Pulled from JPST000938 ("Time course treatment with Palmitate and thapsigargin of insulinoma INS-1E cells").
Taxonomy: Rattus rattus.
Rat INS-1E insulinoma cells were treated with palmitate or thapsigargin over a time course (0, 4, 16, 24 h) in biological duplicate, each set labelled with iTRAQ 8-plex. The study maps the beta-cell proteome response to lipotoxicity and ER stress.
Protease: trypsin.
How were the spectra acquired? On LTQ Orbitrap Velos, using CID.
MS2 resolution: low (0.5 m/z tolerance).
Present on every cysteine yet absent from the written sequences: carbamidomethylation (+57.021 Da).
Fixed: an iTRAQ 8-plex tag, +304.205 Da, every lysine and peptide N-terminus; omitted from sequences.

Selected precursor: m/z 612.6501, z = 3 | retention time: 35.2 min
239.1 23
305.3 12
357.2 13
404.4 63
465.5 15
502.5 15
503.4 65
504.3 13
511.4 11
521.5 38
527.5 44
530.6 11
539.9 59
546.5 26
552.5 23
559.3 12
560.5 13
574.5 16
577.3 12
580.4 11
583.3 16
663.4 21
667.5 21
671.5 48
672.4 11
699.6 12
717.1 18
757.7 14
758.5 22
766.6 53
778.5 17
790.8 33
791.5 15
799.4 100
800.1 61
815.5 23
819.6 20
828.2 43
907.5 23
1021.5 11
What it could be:
1. VVCDENGSKGY (prob. 99%)
Mods: only the fixed ones
Formula: C64[13C]14H126N20[15N]2O26S
Intensity explained: 61%
Measured neutral mass: 1834.928 Da
Cleavage: one end was not made by the enzyme
Order not shown by the fragments: none
Fragment matches:
239.1 23 y2
305.3 12 unassigned
357.2 13 unassigned
404.4 63 b1
465.5 15 y6 2+
502.5 15 b6-H2O 2+
503.4 65 b2
504.3 13 b2 M+1
511.4 11 b6 2+
521.5 38 unassigned
527.5 44 unassigned
530.6 11 unassigned
539.9 59 b7 2+
546.5 26 unassigned
552.5 23 unassigned
559.3 12 unassigned
560.5 13 unassigned
574.5 16 b8-H2O 2+
577.3 12 unassigned
580.4 11 unassigned
583.3 16 b8 2+
663.4 21 b3
667.5 21 y9 2+
671.5 48 y3
672.4 11 y3 M+1
699.6 12 unassigned
717.1 18 y10 2+
757.7 14 unassigned
758.5 22 y4
766.6 53 unassigned
778.5 17 b4
790.8 33 unassigned
791.5 15 unassigned
799.4 100 b9 2+
800.1 61 unassigned
815.5 23 y5
819.6 20 unassigned
828.2 43 b10 2+
907.5 23 b5
1021.5 11 b6